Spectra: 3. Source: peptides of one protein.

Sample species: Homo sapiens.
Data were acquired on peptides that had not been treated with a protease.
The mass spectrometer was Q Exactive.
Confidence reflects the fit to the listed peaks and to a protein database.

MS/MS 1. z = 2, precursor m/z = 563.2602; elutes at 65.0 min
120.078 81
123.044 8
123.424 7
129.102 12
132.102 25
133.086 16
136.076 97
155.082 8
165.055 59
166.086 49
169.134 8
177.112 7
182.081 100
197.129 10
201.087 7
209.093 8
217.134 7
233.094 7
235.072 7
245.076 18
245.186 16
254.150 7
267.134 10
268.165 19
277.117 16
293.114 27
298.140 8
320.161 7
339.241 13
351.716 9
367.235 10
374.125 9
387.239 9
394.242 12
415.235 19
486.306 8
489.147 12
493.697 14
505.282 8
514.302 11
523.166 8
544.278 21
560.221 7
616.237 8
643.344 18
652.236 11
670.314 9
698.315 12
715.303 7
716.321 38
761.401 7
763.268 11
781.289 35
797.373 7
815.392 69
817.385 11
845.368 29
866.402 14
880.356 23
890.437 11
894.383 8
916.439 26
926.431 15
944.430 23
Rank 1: VPGLFEGDEY [98%]
Peak annotations: immonium Y 136.076 | a2 169.134 | y1 182.081 | b2 197.129 | b3 254.150 | int. PGL 268.165 | y2-H2O 293.114 | a4 339.241 | b4 367.235 | int. PGLF 415.235 | a5 486.306 | b5 514.302 | int. PGLFE 544.278 | b6 643.344 | b8 815.392 | a9 916.439 | b9-H2O 926.431 | b9 944.430

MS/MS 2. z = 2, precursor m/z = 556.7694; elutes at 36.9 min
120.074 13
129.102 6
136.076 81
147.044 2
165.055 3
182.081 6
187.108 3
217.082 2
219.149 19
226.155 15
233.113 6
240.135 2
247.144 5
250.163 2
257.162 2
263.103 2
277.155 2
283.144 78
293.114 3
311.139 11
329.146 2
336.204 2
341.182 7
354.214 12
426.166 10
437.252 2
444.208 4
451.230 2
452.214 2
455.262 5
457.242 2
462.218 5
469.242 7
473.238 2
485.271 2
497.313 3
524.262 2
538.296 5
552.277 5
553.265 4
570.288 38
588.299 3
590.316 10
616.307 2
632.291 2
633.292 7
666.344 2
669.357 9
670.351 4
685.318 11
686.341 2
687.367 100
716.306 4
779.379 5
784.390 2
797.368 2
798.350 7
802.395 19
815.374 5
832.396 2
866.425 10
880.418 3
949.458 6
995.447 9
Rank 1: YFDPKQTDV [99%]
Peak annotations: immonium Y 136.076 | int. TD 217.082 | int. PK 226.155 | y2 233.113 | int. KQ 257.162 | int. FD 263.103 | a2 283.144 | b2 311.139 | int. DPK 341.182 | int. PKQ 354.214 | b3 426.166 | y4-H2O 444.208 | int. PKQT 455.262 | y4 462.218 | int. DPKQ 469.242 | int. KQTD 473.238 | int. PKQTD 570.288 | y5 590.316 | y6-H2O 669.357 | y6 687.367 | b6 779.379 | y7-H2O 784.390 | y7 802.395 | b7 880.418 | y8 949.458 | b8 995.447

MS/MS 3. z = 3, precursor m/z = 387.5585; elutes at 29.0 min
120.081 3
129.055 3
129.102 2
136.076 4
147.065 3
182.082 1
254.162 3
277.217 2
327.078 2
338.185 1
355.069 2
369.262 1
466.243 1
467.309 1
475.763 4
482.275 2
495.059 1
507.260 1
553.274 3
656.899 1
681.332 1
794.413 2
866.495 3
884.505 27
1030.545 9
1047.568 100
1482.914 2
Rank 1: LPRIQSQRY [99%]
Peak annotations: immonium Y 136.076 | y1 182.082 | int. PR 254.162 | y2 338.185 | y3 466.243 | y7++ 475.763 | y4 553.274 | y5 681.332 | y6 794.413 | y8-NH3 1030.545 | y8 1047.568

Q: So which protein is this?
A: Cytoplasmic dynein 1 heavy chain 1 (DYNC1H1, Q14204).